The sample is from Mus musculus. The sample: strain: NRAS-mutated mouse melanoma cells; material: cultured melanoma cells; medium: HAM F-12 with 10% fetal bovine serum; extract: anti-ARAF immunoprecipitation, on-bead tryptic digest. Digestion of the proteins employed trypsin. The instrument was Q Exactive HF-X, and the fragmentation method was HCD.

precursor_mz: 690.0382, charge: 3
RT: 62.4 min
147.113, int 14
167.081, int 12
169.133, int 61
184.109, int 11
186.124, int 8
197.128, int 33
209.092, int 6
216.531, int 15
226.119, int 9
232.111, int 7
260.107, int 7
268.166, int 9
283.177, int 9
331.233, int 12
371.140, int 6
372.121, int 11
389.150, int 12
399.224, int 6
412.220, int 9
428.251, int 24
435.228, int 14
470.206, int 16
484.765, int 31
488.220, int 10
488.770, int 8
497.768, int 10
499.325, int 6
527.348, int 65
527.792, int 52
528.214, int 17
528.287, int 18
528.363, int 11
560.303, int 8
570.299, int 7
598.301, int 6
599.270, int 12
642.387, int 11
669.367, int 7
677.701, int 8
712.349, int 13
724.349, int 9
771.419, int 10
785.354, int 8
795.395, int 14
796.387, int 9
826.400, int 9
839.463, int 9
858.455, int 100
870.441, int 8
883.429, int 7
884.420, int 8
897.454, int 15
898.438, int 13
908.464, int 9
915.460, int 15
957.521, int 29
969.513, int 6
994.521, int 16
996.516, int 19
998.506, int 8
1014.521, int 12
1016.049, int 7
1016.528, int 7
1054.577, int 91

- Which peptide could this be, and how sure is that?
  {"QMEVKEGLVPVSEDPVAIK": 0.99}

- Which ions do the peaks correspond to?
  147.113: y1
331.233: y3
527.348: y5
642.387: y6
771.419: y7
858.455: y8
957.521: y9
1054.577: y10
527.792: y10 2+
260.107: b2
389.150: b3
488.220: b4
915.460: b8
1014.521: b9
371.140: b3-H2O
372.121: b3-NH3
470.206: b4-H2O
598.301: b5-H2O
785.354: b7-NH3
897.454: b8-H2O
898.438: b8-NH3
996.516: b9-H2O
232.111: a2
169.133: int. VP-CO
197.128: int. VP
268.166: int. PVA
399.224: int. EGLV
428.251: int. KEGL

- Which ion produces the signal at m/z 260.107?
  That peak, m/z 260.107, is b2: the first 2 residues (QM), charge 1+.

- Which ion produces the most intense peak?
  m/z 858.455 corresponds to y8, i.e. the last 8 residues (SEDPVAIK), charge 1+.

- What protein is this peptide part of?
  Ubiquitin carboxyl-terminal hydrolase 10 (Usp10, P52479), residues 371 to 389.

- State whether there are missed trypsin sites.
  Missed cleavage count: 1; located after K5.